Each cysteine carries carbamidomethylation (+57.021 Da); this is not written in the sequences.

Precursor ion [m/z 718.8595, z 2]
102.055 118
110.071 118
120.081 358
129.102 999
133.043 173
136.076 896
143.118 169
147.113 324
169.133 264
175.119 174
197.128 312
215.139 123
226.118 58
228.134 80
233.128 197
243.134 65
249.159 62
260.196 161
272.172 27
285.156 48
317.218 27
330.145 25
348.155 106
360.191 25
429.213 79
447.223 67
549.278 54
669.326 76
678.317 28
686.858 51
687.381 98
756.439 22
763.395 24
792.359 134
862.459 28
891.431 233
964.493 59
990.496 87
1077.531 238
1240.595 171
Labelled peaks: 175.12 y1 +R, 272.17 y2 +P, 549.28 y5 +GGY, 678.32 y6 +E, 792.36 y7 +N, 891.43 y8 +V, 990.50 y9 +V, 1077.53 y10 +S, 1240.60 y11 +Y, 669.33 y12++ +P, 197.13 b2 +VP, 360.19 b3 +Y, 447.22 b4 +S, 429.21 b4-H2O, 169.13 a2, 330.15 internal PYS-H2O, 348.16 internal PYS, 102.06 imm. E, 136.08 imm. Y
Call: VPYSVVNEGGYPR
Reliability: near certain
Chemical formula: C65H97N17O20
Calculated monoisotopic mass: 1435.7096 Da
Precursor error: -3.6 ppm
Matched intensity: 49%
Bond coverage: 10 of 12
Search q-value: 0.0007
Neutral mass: 1435.704 Da

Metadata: The protease here was trypsin. Mass spectrometer used: Q Exactive HF.